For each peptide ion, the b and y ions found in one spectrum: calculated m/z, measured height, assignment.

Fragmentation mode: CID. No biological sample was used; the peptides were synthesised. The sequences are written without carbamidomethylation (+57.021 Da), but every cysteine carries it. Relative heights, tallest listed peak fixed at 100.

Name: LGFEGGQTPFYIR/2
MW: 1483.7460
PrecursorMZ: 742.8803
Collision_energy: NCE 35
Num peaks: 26
288.203 8 y2+
318.181 5 b3+
447.224 14 b4+
451.266 13 y3+
462.751 1 y7++
491.261 1 y8++
504.245 3 b5+
561.267 3 b6+
584.293 4 y10++
598.335 4 y4+
657.828 20 y11++
686.338 6 y12++
689.325 15 b7+
695.388 100 y5+
790.373 18 b8+
796.435 58 y6+
887.426 1 b9+
924.494 15 y7+
981.515 25 y8+
1034.494 7 b10+
1038.537 69 y9+
1167.579 17 y10+
1197.557 9 b11+
1310.642 11 b12+
1314.648 1 y11+
1371.669 1 y12+

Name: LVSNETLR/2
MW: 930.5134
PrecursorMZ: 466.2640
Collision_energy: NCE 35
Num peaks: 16
175.119 2 y1+
213.160 24 b2+
288.203 1 y2+
300.192 2 b3+
316.672 1 y5++
360.188 2 y6++
389.251 5 y3+
409.722 2 y7++
414.235 1 b4+
518.293 3 y4+
543.277 2 b5+
632.336 5 y5+
644.325 1 b6+
719.368 100 y6+
757.409 1 b7+
818.437 2 y7+

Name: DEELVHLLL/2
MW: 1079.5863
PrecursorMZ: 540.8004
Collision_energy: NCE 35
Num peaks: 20
245.077 15 b2+
245.186 15 y2+
354.244 1 y6++
358.270 4 y3+
362.169 1 b6++
374.119 8 b3+
418.711 7 b7++
418.766 7 y7++
475.253 100 b8++
483.287 2 y8++
487.203 14 b4+
495.329 26 y4+
586.272 16 b5+
594.397 16 y5+
707.481 9 y6+
723.331 9 b6+
836.415 53 b7+
836.524 53 y7+
949.499 97 b8+
965.567 1 y8+